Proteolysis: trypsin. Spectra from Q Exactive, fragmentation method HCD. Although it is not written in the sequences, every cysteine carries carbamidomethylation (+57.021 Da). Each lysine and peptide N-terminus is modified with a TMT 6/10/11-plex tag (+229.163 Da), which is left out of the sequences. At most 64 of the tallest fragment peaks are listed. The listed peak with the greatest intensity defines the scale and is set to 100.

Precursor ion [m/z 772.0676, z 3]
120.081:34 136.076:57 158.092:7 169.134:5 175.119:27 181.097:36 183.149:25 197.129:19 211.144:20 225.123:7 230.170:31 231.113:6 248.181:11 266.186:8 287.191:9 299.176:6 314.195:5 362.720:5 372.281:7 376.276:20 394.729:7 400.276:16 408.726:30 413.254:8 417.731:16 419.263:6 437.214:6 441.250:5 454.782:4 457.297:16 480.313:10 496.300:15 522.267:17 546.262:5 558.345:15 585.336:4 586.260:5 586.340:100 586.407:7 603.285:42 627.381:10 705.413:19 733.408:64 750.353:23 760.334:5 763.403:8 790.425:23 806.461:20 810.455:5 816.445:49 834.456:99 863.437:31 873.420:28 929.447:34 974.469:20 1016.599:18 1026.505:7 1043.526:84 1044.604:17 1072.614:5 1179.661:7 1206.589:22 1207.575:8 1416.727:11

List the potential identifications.
GLGEFTPLYPM[+15.9949]LFGGGQER, high, 90%

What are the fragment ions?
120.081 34 F immonium
136.076 57 Y immonium
158.092 7 y1-NH3
169.134 5 n/a
175.119 27 y1
181.097 36 n/a
183.149 25 int. PL-CO
197.129 19 n/a
211.144 20 int. PL
225.123 7 n/a
230.170 31 tag ion
231.113 6 n/a
248.181 11 n/a
266.186 8 n/a
287.191 9 b1
299.176 6 n/a
314.195 5 n/a
362.720 5 n/a
372.281 7 a2
376.276 20 n/a
394.729 7 n/a
400.276 16 b2
408.726 30 n/a
413.254 8 n/a
417.731 16 n/a
419.263 6 n/a
437.214 6 n/a
441.250 5 n/a
454.782 4 n/a
457.297 16 b3
480.313 10 n/a
496.300 15 n/a
522.267 17 n/a
546.262 5 y5
558.345 15 a4
585.336 4 n/a
586.260 5 y6-NH3
586.340 100 b4
586.407 7 n/a
603.285 42 y6
627.381 10 n/a
705.413 19 a5
733.408 64 b5
750.353 23 y7
760.334 5 n/a
763.403 8 n/a
790.425 23 n/a
806.461 20 a6
810.455 5 n/a
816.445 49 b6-H2O
834.456 99 b6
863.437 31 y8
873.420 28 n/a
929.447 34 y16(2+)
974.469 20 n/a
1016.599 18 n/a
1026.505 7 n/a
1043.526 84 y10-CH4SO
1044.604 17 n/a
1072.614 5 n/a
1179.661 7 n/a
1206.589 22 y11-CH4SO
1207.575 8 n/a
1416.727 11 y13-CH4SO

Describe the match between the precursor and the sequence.
The calculated m/z comes out at 772.0628, for an error of +6.2 ppm.

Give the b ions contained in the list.
b1, b2, b3, b4, b5 and b6.